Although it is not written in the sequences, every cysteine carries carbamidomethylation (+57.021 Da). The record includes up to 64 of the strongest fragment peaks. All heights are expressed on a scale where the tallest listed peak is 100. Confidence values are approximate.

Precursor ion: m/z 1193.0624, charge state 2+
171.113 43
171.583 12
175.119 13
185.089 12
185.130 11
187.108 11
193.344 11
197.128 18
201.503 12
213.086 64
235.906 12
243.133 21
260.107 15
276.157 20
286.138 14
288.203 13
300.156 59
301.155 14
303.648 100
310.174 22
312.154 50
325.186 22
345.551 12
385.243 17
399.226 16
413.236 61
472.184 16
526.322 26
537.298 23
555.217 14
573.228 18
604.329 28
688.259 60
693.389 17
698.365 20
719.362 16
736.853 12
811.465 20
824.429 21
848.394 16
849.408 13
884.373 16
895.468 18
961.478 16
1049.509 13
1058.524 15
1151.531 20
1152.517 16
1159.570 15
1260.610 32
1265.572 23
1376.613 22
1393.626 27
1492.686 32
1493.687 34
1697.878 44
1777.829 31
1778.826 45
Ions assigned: 310.174: y2 +YK, 537.298: y4 +NI, 693.389: y6 +GV, 824.429: y7 +M, 895.468: y8 +A, 1058.524: y9 +Y, 1159.570: y10 +T, 1260.610: y11 +T, 1697.878: y15, 213.086: b2 +PD, 312.154: b3 +V, 472.184: b4 +C, 573.228: b5 +T, 688.259: b6 +D, 884.373: b8 +PV, 555.217: b5-H2O, 185.089: a2, 260.107: int AMG, 325.186: int PVQ
Possible sequences:
1) PDVCTDPVQLTTYAMGVNIYK, 90%
Molecular formula: C105H165N25O34S2; Monoisotopic mass: 2384.1392 Da; Intensity explained: 35%; Bond coverage: 14 of 20; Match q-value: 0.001; Protein: Large ribosomal subunit protein mL54 (MRPL54, Q6P161); Position in protein: 59-79; Organism: Homo sapiens; Observed mass: 2384.110 Da

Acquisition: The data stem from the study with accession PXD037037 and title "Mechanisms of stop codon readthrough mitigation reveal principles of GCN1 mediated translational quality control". The study covers Caenorhabditis elegans and Homo sapiens. Digestion protease: trypsin. The fragmentation method was HCD, and the measurements were made on Q Exactive HF.